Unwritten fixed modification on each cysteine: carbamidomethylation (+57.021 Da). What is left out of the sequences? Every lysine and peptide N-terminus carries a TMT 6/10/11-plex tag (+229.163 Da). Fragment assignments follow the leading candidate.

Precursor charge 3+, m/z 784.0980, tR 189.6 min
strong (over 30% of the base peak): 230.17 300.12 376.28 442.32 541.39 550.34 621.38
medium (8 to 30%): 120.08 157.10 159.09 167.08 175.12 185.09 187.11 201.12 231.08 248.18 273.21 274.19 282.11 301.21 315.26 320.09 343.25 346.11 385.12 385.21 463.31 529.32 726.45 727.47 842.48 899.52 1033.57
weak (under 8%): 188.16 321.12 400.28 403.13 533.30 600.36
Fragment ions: 157.10 (internal-PS-CO), 159.09 (W immonium), 167.08 (internal-PS-H2O), 185.09 (internal-PS), 230.17 (whole tag), 282.11 (internal-PSD-H2O), 300.12 (internal-PSD), 315.26 (a1+), 320.09 (internal-GDM[+15.9949]), 343.25 (b1+), 376.28 (y1+), 442.32 (b2+), 463.31 (y2+), 541.39 (b3+), 550.34 (y3+), 621.38 (y4+), 727.47 (b4+), 899.52 (b6+), 1033.57 (y8+)
Candidates, best first:
1. IVVWGDM[+15.9949]TAVPSDIASSK (0.99)
Modifications: oxidation on M7
Molecular formula: C99[13C]8H174N22[15N]2O32S
Monoisotopic mass: 2349.2656 Da
Mass error: +2.8 ppm
Share of listed intensity explained: 72%
Bonds covered: 10 of 17
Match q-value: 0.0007
Protein match: AMP-dependent synthetase/ligase domain-containing protein (EMIHUDRAFT_465241, R1CU21)
Species: Emiliania huxleyi
Neutral mass: 2349.272 Da

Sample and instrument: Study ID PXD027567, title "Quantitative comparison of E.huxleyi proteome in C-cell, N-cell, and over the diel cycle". The origin of the sample is Emiliania huxleyi. The protease here was trypsin. The instrument was Q Exactive HF, and the fragmentation method was HCD.